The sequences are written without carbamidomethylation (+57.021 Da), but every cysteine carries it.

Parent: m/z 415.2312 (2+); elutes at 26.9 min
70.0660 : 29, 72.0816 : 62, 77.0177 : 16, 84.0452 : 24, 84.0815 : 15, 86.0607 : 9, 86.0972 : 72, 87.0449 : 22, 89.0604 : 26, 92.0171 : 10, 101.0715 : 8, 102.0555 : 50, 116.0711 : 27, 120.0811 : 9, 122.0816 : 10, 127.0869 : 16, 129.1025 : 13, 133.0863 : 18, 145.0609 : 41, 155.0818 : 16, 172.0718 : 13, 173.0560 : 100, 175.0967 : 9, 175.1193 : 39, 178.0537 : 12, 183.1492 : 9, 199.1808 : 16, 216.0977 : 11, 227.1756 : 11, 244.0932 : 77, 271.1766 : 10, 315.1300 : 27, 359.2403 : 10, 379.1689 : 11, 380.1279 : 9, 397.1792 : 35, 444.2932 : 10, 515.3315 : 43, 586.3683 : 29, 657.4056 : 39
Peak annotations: y1+ +R at 175.1193; y3+ +AI at 359.2403; y5+ +VG at 515.3315; y6+ +A at 586.3683; y7+ +A at 657.4056; b1+ +(carb)-E at 173.0560; b2+ +A at 244.0932; b3+ +A at 315.1300; y2-NH3+ at 271.1766; a1+ at 145.0609; a2+ at 216.0977; imm. V at 72.0816; imm. E-H2O at 84.0452; imm. L/I at 86.0972; imm. E at 102.0555
Possible peptides:
  (carb)-EAAVGAIR	90%
Mods: carbamylation on the N-terminus; Formula: C34H60N12O12; Share of listed intensity explained: 63%; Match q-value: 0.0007; Source protein: DUF255 domain-containing protein (NITINOP_2315, A0A0S4KSG6); Location: 572-579; Protein's organism: Candidatus Nitrospira; Measured neutral mass: 828.448 Da; Stretches of unproven order: V4-G5, A6-I7

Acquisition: Species sampled: Candidatus Nitrospira inopinata. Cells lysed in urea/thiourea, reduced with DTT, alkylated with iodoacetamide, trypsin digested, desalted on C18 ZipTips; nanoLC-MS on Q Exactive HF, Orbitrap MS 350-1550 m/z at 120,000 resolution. The digesting enzyme was trypsin. The peptide ions were fragmented by HCD; the mass spectrometer was Q Exactive HF.